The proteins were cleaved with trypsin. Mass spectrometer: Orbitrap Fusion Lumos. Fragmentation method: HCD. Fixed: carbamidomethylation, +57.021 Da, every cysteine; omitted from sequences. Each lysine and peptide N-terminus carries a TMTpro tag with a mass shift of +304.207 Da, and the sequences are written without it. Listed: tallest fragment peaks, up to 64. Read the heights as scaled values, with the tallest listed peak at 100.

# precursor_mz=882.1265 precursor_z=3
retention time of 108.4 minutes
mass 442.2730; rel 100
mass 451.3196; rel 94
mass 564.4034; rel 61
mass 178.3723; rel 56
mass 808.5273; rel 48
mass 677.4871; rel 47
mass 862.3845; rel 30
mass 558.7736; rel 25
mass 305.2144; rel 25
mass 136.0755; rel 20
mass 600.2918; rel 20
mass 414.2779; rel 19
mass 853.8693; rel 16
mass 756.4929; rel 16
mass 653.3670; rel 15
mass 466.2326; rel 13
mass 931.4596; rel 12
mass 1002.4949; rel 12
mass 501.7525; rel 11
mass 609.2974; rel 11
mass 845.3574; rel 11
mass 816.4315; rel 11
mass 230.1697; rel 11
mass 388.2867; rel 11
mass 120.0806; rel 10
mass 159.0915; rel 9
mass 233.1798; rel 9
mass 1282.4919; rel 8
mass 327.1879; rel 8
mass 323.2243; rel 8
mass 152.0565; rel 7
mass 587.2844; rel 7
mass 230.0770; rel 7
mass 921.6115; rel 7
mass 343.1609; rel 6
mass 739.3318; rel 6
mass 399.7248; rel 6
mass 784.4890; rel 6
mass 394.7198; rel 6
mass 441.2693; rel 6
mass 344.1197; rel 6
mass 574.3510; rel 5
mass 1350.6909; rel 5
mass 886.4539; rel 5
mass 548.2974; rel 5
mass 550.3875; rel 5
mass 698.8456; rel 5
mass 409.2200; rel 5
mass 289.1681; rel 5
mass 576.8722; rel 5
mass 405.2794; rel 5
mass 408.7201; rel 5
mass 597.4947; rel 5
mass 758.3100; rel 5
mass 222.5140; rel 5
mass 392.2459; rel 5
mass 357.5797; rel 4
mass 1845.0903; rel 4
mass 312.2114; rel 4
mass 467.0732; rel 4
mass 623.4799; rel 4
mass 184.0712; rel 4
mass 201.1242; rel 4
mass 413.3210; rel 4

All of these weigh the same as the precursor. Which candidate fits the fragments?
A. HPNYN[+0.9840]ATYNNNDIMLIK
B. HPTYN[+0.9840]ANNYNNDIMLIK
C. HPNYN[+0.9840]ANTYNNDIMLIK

Option C. Matched b and y ions per candidate: 15 for A, 8 for B and 17 for C.

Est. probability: 0.99
Identified fragments: 136.08 [imm. Y]; 230.08 [int. ND]; 305.21 [cleaved tag]; 327.19 [b3++]; 343.16 [int. NDI]; 344.12 [int. NND]; 408.72 [b4++]; 409.22 [b4++ isotope]; 414.28 [a1+]; 442.27 [b1+]; 451.32 [y1+]; 466.23 [b5++]; 501.75 [b6++]; 558.77 [b7++]; 564.40 [y2+]; 600.29 [b8-H2O++]; 609.30 [b8++]; 653.37 [b3+]; 677.49 [y3+]; 739.33 [b10-NH3++]; 808.53 [y4+]; 816.43 [b4+]; 853.87 [b12-NH3++]; 862.38 [b12++]; 921.61 [y5+]; 931.46 [b5+]; 1002.49 [b6+]